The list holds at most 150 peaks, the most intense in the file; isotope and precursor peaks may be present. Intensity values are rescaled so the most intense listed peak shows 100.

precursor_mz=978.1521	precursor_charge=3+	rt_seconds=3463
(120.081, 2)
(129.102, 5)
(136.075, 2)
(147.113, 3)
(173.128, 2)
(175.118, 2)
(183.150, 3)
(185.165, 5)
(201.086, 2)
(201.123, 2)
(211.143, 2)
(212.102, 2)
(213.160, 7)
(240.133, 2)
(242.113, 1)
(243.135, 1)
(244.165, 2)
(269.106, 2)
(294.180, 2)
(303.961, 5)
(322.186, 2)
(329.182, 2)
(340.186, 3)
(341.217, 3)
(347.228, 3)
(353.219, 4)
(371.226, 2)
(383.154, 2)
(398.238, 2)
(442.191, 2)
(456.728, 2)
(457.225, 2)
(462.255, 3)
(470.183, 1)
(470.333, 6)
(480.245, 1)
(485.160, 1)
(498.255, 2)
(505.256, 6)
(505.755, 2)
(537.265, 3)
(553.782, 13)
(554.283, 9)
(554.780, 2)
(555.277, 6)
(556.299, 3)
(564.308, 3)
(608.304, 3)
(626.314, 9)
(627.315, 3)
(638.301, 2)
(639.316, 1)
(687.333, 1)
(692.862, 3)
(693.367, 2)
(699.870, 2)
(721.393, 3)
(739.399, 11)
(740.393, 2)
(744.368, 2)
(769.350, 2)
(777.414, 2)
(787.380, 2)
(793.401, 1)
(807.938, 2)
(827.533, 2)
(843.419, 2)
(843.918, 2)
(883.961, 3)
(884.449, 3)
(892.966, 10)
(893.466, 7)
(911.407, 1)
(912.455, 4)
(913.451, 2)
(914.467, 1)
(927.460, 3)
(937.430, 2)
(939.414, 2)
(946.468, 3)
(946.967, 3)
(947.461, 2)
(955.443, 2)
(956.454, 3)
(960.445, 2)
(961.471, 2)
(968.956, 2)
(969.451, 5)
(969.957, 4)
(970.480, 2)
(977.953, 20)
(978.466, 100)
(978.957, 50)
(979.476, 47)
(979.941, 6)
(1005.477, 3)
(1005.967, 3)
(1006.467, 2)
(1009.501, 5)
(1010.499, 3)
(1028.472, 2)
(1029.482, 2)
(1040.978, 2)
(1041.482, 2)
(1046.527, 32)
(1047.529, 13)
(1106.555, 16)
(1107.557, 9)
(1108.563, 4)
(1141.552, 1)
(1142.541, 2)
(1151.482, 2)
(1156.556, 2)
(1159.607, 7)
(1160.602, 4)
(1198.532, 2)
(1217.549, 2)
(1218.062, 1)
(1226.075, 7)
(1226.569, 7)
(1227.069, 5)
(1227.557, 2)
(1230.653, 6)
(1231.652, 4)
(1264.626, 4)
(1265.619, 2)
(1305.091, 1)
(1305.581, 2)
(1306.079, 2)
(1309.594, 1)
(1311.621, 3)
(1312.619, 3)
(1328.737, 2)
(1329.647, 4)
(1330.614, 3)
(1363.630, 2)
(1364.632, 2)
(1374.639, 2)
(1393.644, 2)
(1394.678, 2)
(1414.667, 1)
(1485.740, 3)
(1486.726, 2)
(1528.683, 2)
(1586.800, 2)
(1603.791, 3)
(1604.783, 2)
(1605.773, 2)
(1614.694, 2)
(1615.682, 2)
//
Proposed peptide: MHAGQLMSVSSSLPIEGTPPPQMPHFR
Probability: 0.99
Chemical formula: C128H202N36O37S3
Theoretical neutral mass: 2931.4194 Da
Precursor mass error: +5.1 ppm
Backbone bonds with an ion: 14 of 26
Protein: 3'-5' exoribonuclease 1 (ERI1, Q8IV48)
Species: Homo sapiens
Interpreted peaks: 120.081 immonium F, 175.118 y1, 269.106 b2, 322.186 y2, 340.186 int PIE, 456.728 y7++, 498.255 int PIEGT, 505.256 y8++, 505.755 y8++ iso1, 553.782 y9++, 554.283 y9++ iso1, 554.780 y9++ iso2, 556.299 y4, 638.301 b6, 687.333 y5, 769.350 b7, 793.401 y14-H2O++, 912.455 y7, 913.451 y7 iso1, 937.430 b9-H2O, 955.443 b9, 1009.501 y8, 1010.499 y8 iso1, 1106.555 y9, 1107.557 y9 iso1, 1108.563 y9 iso2, 1198.532 b12-H2O, 1264.626 y11, 1265.619 y11 iso1, 1311.621 b13-H2O, 1312.619 b13-H2O iso1, 1329.647 b13, 1393.644 y12, 1586.800 y14-NH3, 1603.791 y14, 1604.783 y14 iso1, 1605.773 y14 iso2

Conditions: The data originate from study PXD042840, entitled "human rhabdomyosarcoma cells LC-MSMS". The material is from Homo sapiens. Proteins were subjected to digestion with trypsin. Fragmentation: HCD; instrument: Q Exactive HF.